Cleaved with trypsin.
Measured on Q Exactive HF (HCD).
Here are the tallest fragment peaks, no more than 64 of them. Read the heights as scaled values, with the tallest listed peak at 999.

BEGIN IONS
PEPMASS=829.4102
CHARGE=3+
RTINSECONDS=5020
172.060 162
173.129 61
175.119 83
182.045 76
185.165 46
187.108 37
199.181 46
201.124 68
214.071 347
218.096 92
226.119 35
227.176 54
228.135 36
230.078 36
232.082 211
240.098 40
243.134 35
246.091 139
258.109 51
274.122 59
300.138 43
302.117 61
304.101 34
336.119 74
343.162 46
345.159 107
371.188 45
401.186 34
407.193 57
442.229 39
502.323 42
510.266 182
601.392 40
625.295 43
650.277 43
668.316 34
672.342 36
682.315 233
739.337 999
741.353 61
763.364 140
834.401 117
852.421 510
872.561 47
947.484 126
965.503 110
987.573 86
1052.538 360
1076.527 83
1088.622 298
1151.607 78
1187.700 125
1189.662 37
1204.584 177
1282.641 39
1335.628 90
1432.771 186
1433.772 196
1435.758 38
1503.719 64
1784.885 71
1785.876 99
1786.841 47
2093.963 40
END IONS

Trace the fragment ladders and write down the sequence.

The neutral mass calculated from the precursor m/z 829.4102 and charge 3+ is 2485.209 Da.

y ladder, read from the C-terminal end, beginning with water plus a proton (19.018):
y1 175.119: +156.101 = R
y(n) 510.266: +335.147 = residues left unassigned
y(n) 625.295: +115.029 = D
y(n) 682.315: +57.020 = G
y(n) 739.337: +57.022 = G
y(n) 852.421: +113.084 = L/I
y(n) 965.503: +113.082 = L/I
y(n) 1052.538: +87.035 = S
y(n) 1151.607: +99.069 = V
y(n) 1282.641: +131.034 = M
End of the y ladder to MH+: 1203.58 = residues left unassigned

The b series goes from the N-terminus, and its starting value is a proton (1.007):
b(n) 336.119: +335.112 = residues left unassigned
b(n) 650.277: +314.158 = possibly K + W
b(n) 763.364: +113.087 = L/I
b(n) 834.401: +71.037 = A
b(n) 947.484: +113.083 = L/I
b(n) 1076.527: +129.043 = E
b(n) 1204.584: +128.057 = Q
b(n) 1335.628: +131.044 = M

These steps get as far as {335.112}{314.158}LALEQMVSLLGGD{335.147}R, leaving the gaps open. L = Leu or Ile.

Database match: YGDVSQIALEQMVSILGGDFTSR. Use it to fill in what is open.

YGD accounts for the 335.112 gap (calc. 335.112).
VSQ accounts for the 314.158 gap (calc. 314.159).
FTS accounts for the 335.147 gap (calc. 335.148).
Whole peptide: calculated 2485.216 Da, measured 2485.209.

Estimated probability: 0.99
Identified fragments: internal SI-28 (173.129); y1 (175.119); internal VS (187.108); internal IL-28 (199.181); internal SI (201.124); internal IL (227.176); internal LGG (228.135); internal GGD (230.078); internal EQ-18 (240.098); internal LE (243.134); internal EQ (258.109); b3 (336.119); internal LGGD (343.162); internal ALEQ (442.229); y4 (510.266); y5 (625.295); b6 (650.277); y6 (682.315); y7 (739.337); b7 (763.364); b8 (834.401); y8 (852.421); b9 (947.484); y9 (965.503); y10 (1052.538); b10 (1076.527); y11 (1151.607); b11 (1204.584); y12 (1282.641); b12 (1335.628); b14-18 (1503.719)